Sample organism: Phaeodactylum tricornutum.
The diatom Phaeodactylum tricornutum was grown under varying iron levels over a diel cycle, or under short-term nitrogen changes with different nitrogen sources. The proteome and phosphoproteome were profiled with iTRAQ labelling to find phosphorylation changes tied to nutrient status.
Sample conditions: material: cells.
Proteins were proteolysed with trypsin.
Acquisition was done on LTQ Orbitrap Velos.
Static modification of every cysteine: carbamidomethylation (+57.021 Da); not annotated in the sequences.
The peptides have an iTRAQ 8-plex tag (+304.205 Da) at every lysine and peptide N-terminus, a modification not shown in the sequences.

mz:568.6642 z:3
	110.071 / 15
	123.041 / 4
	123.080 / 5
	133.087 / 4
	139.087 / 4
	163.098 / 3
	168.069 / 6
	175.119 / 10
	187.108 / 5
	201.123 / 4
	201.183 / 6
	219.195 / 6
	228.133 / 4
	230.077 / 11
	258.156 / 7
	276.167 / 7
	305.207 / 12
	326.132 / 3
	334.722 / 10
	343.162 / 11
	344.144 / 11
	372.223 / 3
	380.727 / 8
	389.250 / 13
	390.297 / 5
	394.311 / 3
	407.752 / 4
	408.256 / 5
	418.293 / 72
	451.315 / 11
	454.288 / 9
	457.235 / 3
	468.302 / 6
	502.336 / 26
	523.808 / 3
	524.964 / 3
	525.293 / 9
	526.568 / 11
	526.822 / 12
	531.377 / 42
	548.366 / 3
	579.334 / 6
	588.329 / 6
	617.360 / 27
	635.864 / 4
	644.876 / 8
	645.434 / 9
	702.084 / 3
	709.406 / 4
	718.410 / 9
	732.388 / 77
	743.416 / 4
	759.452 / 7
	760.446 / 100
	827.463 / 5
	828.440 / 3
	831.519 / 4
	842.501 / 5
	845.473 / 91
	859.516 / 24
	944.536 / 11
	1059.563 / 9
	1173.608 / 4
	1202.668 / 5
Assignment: LLNDVLDDLITR
How sure: 0.99
Could also be: none in contention
Modifications: only the fixed ones
Calculated monoisotopic mass: 1702.9772 Da
Mass error: -3.8 ppm
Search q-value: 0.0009
Protein: Carotenoid hydroxylase CYP97B2 (CYP97B2, A0A3S7L8P2)
Organism: Phaeodactylum tricornutum
Peak annotations: b4 at 760.45, y7 at 845.47, y6 at 732.39, b1 at 418.29, b2 at 531.38, y5 at 617.36, y4 at 502.34, b5 at 859.52, y3 at 389.25, int(ND) at 230.08, y8 at 944.54, int(LND) at 343.16, int(LDD) at 344.14, y1 at 175.12, y9 at 1059.56, b3 at 645.43, y2 at 276.17, y2-H2O at 258.16, b5-NH3 at 842.50, y7-H2O at 827.46, b8 at 1202.67, a1 at 390.30, y10 at 1173.61, int(LN) at 228.13, b4-NH3 at 743.42, a5 at 831.52, y3-NH3 at 372.22, y7-NH3 at 828.44